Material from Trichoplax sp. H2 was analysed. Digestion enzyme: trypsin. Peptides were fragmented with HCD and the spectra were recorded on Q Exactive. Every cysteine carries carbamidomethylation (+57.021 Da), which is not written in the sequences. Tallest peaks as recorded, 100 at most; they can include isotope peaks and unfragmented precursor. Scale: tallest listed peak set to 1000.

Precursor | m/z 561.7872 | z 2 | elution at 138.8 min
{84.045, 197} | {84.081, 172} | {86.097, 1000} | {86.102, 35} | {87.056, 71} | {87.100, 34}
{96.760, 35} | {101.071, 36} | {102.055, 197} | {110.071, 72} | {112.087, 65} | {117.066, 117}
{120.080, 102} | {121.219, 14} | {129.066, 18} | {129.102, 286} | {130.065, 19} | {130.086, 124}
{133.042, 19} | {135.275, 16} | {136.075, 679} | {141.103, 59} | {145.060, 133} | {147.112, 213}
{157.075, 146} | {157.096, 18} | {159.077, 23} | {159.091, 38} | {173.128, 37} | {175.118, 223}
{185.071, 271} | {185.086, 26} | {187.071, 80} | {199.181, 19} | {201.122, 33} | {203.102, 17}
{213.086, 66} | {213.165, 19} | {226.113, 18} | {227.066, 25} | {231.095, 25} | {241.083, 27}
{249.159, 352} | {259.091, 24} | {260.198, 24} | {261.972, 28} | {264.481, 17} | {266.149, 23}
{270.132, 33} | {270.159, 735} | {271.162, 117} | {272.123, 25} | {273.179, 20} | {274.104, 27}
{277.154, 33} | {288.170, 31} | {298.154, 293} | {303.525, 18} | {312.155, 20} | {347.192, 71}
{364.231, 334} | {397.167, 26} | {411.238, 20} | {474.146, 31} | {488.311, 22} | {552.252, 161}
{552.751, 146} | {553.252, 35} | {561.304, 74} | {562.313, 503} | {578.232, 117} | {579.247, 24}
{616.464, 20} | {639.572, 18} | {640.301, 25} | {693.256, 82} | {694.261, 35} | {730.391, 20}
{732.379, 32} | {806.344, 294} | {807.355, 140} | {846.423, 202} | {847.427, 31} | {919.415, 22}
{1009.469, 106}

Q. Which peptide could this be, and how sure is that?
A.
1) IYNEDDILK	0.99

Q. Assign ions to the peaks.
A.
- 84.05: Imm-E-H2O
- 84.08: Imm-K-NH3
- 86.10: Imm-L/I
- 87.06: Imm-N
- 87.10: Imm-L/I 13C
- 102.06: Imm-E
- 129.10: y1-H2O
- 130.09: y1-NH3
- 136.08: Imm-Y
- 147.11: y1
- 249.16: a2
- 260.20: y2
- 277.15: b2
- 474.15: int. NEDD
- 488.31: y4
- 732.38: y6
- 846.42: y7
- 847.43: y7 13C
- 1009.47: y8

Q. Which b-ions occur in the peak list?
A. b2.

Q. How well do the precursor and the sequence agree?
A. Since the calculated m/z is 561.7875, the error works out to -0.5 ppm.

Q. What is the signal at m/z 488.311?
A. The signal at m/z 488.311 is annotated y4: the last 4 residues (DILK), charge 1+.

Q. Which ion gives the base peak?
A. The identity of the m/z 86.097 peak is Imm-L/I: the immonium ion of leucine or isoleucine.